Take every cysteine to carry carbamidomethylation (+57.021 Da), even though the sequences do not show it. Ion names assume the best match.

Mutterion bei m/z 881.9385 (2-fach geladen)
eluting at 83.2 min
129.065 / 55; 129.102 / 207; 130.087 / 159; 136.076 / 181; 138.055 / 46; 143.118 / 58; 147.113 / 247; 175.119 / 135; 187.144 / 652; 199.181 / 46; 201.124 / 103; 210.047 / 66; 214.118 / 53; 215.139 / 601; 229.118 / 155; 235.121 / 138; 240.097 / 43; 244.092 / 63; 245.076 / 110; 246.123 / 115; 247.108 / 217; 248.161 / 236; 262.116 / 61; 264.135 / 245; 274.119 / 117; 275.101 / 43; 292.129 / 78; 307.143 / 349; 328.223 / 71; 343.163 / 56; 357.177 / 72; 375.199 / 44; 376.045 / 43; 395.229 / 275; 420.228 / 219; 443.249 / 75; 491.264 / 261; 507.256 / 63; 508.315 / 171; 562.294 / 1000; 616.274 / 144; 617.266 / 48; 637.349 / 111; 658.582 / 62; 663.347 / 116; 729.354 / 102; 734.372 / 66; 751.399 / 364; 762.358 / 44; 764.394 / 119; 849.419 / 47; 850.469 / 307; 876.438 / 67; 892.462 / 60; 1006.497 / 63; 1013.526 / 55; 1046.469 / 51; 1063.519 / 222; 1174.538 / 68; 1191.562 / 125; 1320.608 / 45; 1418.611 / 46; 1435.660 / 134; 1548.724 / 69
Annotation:
m/z 147.11: y1 +K
m/z 307.14: y2 +C
m/z 420.23: y3 +L
m/z 491.26: y4 +A
m/z 562.29: y5 +A
m/z 663.35: y6 +T
m/z 764.39: y7 +T
m/z 892.46: y8 +Q
m/z 1006.50: y9 +N
m/z 1063.52: y10 +G
m/z 1191.56: y11 +Q
m/z 1320.61: y12 +E
m/z 1435.66: y13 +D
m/z 1548.72: y14 +L
m/z 215.14: b2 +TL
m/z 328.22: b3 +L
m/z 443.25: b4 +D
m/z 129.10: y1-H2O
m/z 130.09: y1-NH3
m/z 1174.54: y11-NH3
m/z 1418.61: y13-NH3
m/z 187.14: a2
m/z 201.12: int. LD-CO
m/z 229.12: int. LD
m/z 245.08: int. DE
m/z 274.12: int. LC
Call: TLLDEQGNQTTAALCK [very high, 99%]
Modified residues: only the fixed ones | Chemical formula: C72H123N21O28S | Theoretical neutral mass: 1761.8567 Da | Intensity explained: 57% | Observed mass: 1761.862 Da | Order not fixed by the main ion series: T1-L2

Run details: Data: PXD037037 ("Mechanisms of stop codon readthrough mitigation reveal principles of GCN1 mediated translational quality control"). Species in the dataset: Caenorhabditis elegans and Homo sapiens. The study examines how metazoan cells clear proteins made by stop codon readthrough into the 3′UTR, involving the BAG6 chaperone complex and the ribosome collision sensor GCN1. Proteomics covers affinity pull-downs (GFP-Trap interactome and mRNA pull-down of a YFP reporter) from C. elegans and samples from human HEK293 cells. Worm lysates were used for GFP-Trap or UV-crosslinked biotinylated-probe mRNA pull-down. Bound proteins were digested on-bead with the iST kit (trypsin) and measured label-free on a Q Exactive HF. The digesting enzyme was trypsin. Fragmentation by HCD; spectra measured on Q Exactive HF.